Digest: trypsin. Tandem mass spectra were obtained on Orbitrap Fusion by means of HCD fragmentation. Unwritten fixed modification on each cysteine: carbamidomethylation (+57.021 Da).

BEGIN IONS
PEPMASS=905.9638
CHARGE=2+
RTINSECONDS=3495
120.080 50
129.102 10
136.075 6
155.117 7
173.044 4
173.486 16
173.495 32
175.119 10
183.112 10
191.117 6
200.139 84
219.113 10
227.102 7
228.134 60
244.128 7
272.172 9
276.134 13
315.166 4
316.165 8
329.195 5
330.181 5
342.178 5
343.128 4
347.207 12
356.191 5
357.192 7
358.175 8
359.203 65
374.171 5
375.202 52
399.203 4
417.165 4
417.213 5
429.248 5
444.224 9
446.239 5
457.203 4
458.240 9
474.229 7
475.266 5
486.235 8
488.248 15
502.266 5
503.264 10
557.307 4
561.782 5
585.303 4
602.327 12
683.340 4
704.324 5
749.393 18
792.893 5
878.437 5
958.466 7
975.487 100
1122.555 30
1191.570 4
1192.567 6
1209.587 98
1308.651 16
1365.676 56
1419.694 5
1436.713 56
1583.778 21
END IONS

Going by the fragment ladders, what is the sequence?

The precursor, m/z 905.9638 with charge state 2+, has neutral mass 1809.913 Da.

y ladder, starting at 19.018 for water plus a proton, read from the C-terminus:
y1 175.119: +156.101 = R
y2 272.172: +97.053 = P
y3 359.203: +87.031 = S
y4 474.229: +115.026 = D
y6 749.393: +275.164 = perhaps F + K (order unknown)
y7 878.437: +129.044 = E
y8 975.487: +97.050 = P
y9 1122.555: +147.068 = F
y ion 1308.651: +186.096 = perhaps W, or S + V (order unknown)
y ion 1365.676: +57.025 = G
y ion 1436.713: +71.037 = A
y ion 1583.778: +147.065 = F
Subtract the last y ion from the whole peptide (MH+): 227.14 = perhaps A + R, or L/I + N, or Q + V (order unknown)

b ions, from the N-terminus, starting at a proton (1.007):
b2 228.134: +227.127 = perhaps A + R, or L/I + N, or Q + V (order unknown)
b3 375.202: +147.068 = F
b4 446.239: +71.037 = A
b5 503.264: +57.025 = G
b6 602.327: +99.063 = V
b ion 1209.587: +607.260 = a stretch that the mass alone does not identify

b 602.327 plus y 1122.555 differs from the neutral mass plus two protons by 87.05 = S
b 1209.587 plus y 749.393 differs from the neutral mass plus two protons by 147.05 = F
b 1209.587 plus y 474.229 differs from the neutral mass plus two protons by 128.11 = K

Together the steps give (227.127 Da)FAGVSFPEFKDSPR, with each open stretch written as its mass.

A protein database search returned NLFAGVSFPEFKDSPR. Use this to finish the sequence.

Gap 227.127 -> NL (227.127)
Whole peptide: calculated 1809.905 Da, measured 1809.913.

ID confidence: near certain
Peak identities: 975.487 = y8; 1209.587 = b11; 200.139 = a2; 359.203 = y3; 228.134 = b2; 1365.676 = y12; 1436.713 = y13; 375.202 = b3; 120.080 = imm F; 1122.555 = y9; 1583.778 = y14; 749.393 = y6; 1308.651 = y11; 488.248 = y8(2+); 276.134 = FAG internal; 347.207 = a3; 602.327 = b6; 219.113 = FA internal; 175.119 = y1; 503.264 = b5; 272.172 = y2; 358.175 = b3-NH3; 486.235 = b5-NH3; 958.466 = y8-NH3; 227.102 = PE internal; 474.229 = y4; 357.192 = b3-H2O; 244.128 = KD internal; 1192.567 = b11-NH3; 191.117 = FA-CO internal; 502.266 = PEFK internal; 878.437 = y7; 561.782 = y9(2+); 374.171 = FPE internal; 342.178 = y3-NH3; 446.239 = b4; 1419.694 = y13-NH3; 704.324 = PEFKDS internal; 475.266 = a5; 1191.570 = b11-H2O; 315.166 = AGVS internal; 683.340 = y12(2+); 457.203 = y4-NH3; 585.303 = b6-NH3